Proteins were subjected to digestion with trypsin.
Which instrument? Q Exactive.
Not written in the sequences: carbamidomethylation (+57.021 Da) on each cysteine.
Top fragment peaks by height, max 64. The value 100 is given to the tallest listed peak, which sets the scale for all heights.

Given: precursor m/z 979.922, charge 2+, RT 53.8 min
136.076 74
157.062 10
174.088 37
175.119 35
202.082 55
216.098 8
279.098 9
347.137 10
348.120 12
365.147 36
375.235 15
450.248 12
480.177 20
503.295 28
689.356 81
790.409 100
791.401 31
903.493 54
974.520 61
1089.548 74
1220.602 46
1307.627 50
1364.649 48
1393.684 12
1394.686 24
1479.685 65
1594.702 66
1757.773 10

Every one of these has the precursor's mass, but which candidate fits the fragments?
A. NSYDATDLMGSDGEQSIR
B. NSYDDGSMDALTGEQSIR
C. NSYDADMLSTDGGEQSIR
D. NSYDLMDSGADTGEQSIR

B; NSYDDGSMDALTGEQSIR. Count of matched b and y ions: 10 for A, 17 for B, 10 for C and 11 for D.

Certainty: 0.99
Marked peaks:
immonium Y: 136.076
a_2+: 174.088
y_1+: 175.119
b_2+: 202.082
int. QS: 216.098
int. YD: 279.098
b_3-H2O+: 347.137
b_3-NH3+: 348.120
b_3+: 365.147
y_3+: 375.235
b_4+: 480.177
y_4+: 503.295
y_6+: 689.356
y_7+: 790.409
y_8+: 903.493
y_9+: 974.520
y_10+: 1089.548
y_11+: 1220.602
y_12+: 1307.627
y_13+: 1364.649
y_14+: 1479.685
y_15+: 1594.702
y_16+: 1757.773